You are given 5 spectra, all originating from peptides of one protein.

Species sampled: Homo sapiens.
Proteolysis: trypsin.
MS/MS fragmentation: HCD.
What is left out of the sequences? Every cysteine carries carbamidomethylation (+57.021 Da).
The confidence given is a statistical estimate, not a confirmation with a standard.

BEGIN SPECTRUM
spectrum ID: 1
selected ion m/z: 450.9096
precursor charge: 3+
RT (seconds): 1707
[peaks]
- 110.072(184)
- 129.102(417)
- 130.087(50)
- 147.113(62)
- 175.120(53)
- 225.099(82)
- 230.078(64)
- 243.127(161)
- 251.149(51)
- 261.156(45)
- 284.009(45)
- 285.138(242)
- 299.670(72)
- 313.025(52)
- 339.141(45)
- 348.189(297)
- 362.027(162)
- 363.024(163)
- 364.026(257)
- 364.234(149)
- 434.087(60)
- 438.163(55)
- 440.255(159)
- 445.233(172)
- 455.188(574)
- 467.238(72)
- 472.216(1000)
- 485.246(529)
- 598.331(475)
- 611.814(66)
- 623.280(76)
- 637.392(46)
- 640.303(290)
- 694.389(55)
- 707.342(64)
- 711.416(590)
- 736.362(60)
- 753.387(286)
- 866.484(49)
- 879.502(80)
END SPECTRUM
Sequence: KDNNPALLHSNK
P(correct): 99%
Next best: n/a
Identified fragments: b4 472.216; y6 711.416; b4-NH3 455.188; y4 485.246; y5 598.331; y1-H2O 129.102; y3 348.189; b6 640.303; b7 753.387; b5^2 285.138; imm. H 110.072; prec-NH3^3 445.233; y4^2 243.127; y8^2 440.255; LLH internal 364.234; HS internal 225.099; y8 879.502; b6-NH3 623.280; y4-H2O 467.238; y5^2 299.670; y11^2 611.814; DN internal 230.078; y1 147.113; b7-NH3 736.362; y6-NH3 694.389; LH internal 251.149; y1-NH3 130.087; b8 866.484; y2 261.156; HSN internal 339.141

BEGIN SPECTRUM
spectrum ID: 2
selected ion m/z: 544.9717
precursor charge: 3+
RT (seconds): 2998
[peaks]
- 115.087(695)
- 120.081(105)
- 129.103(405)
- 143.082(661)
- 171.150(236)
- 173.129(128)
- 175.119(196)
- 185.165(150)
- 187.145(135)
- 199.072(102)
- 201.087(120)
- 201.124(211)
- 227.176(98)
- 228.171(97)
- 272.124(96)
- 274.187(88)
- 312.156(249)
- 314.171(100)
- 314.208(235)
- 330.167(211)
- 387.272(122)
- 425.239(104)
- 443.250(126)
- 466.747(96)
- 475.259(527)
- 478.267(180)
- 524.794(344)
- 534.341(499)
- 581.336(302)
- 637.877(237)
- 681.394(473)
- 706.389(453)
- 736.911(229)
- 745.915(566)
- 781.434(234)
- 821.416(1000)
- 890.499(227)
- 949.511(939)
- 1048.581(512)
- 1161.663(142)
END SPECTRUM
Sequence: AAESLLVKDGDFLVR
P(correct): 99%
Next best: n/a
Identified fragments: y7 821.416; y8 949.511; a2 115.087; b2 143.082; y13^2 745.915; y8^2 475.259; y9 1048.581; y4 534.341; y12^2 681.394; y6 706.389; y9^2 524.794; y10^2 581.336; ESL-H2O internal 312.156; y11^2 637.877; SLL internal 314.208; y14^2 781.434; y13-H2O^2 736.911; SL internal 201.124; ESL internal 330.167; y1 175.119; y10 1161.663; SL-CO internal 173.129; ESLL internal 443.250; y3 387.272; AE internal 201.087; imm. F 120.081; LL internal 227.176; VK internal 228.171; b3 272.124; y8-NH3^2 466.747; y2 274.187

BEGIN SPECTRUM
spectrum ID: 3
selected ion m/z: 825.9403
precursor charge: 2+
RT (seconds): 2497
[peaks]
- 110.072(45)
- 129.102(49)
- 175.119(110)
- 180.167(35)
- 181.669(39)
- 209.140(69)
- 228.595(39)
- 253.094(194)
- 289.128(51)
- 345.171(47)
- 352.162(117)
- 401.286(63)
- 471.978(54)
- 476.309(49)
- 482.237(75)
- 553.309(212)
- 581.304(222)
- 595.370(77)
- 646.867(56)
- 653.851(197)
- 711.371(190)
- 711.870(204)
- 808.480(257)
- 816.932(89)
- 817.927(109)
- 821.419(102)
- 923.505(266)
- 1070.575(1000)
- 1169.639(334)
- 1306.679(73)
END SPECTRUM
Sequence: TKDHVFDNVGHLIR
P(correct): 99%
Next best: n/a
Identified fragments: y9 1070.575; y10 1169.639; y8 923.505; y7 808.480; b5 581.304; a5 553.309; y12^2 isotope 711.870; y11^2 653.851; DH internal 253.094; y12^2 711.371; DHV internal 352.162; y1 175.119; prec-H2O^2 816.932; y5 595.370; b4 482.237; y11 1306.679; y3 401.286; b3 345.171; imm. H 110.072

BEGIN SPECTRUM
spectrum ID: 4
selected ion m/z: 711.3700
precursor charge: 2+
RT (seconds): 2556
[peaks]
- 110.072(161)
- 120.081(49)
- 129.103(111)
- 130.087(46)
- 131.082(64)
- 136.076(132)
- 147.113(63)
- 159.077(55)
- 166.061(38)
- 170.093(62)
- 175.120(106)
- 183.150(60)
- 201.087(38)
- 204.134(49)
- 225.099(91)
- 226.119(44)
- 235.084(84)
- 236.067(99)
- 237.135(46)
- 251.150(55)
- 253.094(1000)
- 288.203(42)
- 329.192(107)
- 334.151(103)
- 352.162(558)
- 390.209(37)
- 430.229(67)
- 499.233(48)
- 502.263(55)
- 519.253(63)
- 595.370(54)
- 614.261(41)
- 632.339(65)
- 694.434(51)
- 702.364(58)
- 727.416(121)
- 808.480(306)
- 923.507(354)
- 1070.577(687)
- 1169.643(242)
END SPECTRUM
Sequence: DHVFDNVGHLIR
P(correct): 99%
Next best: n/a
Identified fragments: b2 253.094; y9 1070.577; b3 352.162; y8 923.507; y7 808.480; y10 1169.643; imm. H 110.072; y1 175.120; b3-H2O 334.151; a2 225.099; b2-H2O 235.084; prec-H2O^2 702.364; HL internal 251.150; y5 595.370; y6 694.434; imm. F 120.081; b4 499.233; HV internal 237.135; y2 288.203; b5 614.261

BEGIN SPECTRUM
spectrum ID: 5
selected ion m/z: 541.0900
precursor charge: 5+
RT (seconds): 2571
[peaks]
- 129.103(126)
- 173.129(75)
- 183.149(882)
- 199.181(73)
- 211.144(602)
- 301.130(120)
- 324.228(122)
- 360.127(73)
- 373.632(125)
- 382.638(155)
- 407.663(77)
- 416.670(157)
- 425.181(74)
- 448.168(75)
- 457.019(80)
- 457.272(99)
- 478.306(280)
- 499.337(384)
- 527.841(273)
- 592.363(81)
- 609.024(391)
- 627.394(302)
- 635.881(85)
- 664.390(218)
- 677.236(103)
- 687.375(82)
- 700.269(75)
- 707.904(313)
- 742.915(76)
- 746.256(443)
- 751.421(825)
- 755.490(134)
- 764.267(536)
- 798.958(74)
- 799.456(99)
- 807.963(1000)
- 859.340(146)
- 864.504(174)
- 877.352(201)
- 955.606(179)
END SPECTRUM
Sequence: YHM[Oxidation]DNSLPIISSGSEVSLKQPVRK
P(correct): 90%
Next best: n/a
Identified fragments: y15^2 807.963; LP-CO internal 183.149; y14^2 751.421; LP internal 211.144; b6 764.267; b6-H2O 746.256; y17^3 609.024; y4 499.337; y13^2 707.904; y5 627.394; y8^2 478.306; y9^2 527.841; y12^2 664.390; b7 877.352; y8 955.606; y16^2 864.504; b6^2 382.638; b7-H2O 859.340; y6 755.490; y1-H2O 129.103; b6-H2O^2 373.632; LPI internal 324.228; b2 301.130; b5 677.236; y15-NH3^2 799.456; y11^2 635.881; y10^2 592.363; y14-NH3^2 742.915; b6-CH4SO 700.269; b3 448.168; y15-H2O^2 798.958

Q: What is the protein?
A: SHC-transforming protein 4 (SHC4, Q6S5L8).

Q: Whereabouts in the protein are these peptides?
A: AAESLLVKDGDFLVR (535-549), TKDHVFDNVGHLIR (582-595), DHVFDNVGHLIR (584-595), YHMDNSLPIISSGSEVSLKQPVRK (596-619), KDNNPALLHSNK (619-630).

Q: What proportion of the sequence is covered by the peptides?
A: 64 of 630 amino acid residues (10%).